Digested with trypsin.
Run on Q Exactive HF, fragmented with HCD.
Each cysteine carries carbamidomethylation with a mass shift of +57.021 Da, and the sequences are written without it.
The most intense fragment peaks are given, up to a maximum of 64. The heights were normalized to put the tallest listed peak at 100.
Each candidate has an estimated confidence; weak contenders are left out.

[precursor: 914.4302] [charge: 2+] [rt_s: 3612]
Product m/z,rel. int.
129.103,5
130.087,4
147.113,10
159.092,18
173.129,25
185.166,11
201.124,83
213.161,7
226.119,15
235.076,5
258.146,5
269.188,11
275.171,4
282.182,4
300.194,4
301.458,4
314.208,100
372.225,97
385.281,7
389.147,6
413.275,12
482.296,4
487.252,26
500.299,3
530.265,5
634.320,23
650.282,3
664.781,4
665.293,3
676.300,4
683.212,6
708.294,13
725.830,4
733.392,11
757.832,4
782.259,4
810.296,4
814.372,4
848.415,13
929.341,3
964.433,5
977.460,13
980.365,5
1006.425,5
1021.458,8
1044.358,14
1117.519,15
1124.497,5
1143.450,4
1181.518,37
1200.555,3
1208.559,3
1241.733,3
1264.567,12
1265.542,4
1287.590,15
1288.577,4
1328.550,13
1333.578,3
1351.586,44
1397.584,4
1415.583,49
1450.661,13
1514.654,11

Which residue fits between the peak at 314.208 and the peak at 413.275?
Here the gap is 99.067, a match for valine (V) with its residue mass of 99.068.

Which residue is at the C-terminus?
The residue is lysine (K).

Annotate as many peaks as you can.
y1 (147.11) | y2 (275.17) | y3 (372.23) | y4 (487.25) | y5 (634.32) | y6 (733.39) | y7 (848.42) | y8 (977.46) | y9 (1124.50) | y10 (1181.52) | y11 (1328.55) | y11++ (664.78) | y12 (1415.58) | y12++ (708.29) | y13 (1514.65) | y13++ (757.83) | y14++ (814.37) | b2 (201.12) | b3 (314.21) | b4 (413.28) | y1-H2O (129.10) | y1-NH3 (130.09) | y2-NH3 (258.15) | y10-CH4SO (1117.52) | y12-CH4SO (1351.59) | y12-H2O (1397.58) | y12-CH4SO++ (676.30) | y13-CH4SO (1450.66) | y13-CH4SO++ (725.83) | b5-H2O (482.30) | a2 (173.13) | a4 (385.28) | internal-LV-CO (185.17) | internal-LV (213.16) | internal-PQ (226.12) | internal-SM[Oxidation] (235.08) | internal-LVS-H2O (282.18) | internal-LVS (300.19)

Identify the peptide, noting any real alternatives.
1) SLLVSM[Oxidation]GM[Oxidation]EDVFDPQK: very strong

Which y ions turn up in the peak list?
y1, y2, y3, y4, y5, y6, y7, y8, y9, y10, y11, y12, y13 and y14.

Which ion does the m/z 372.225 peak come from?
The m/z 372.225 peak is y3, meaning the last 3 residues (PQK), charge 1+.

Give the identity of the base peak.
m/z 314.208 is assigned as b3, that is, the first 3 residues (SLL), charge 1+.

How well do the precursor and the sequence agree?
Referenced to the computed m/z of 914.4288, the error is +1.5 ppm.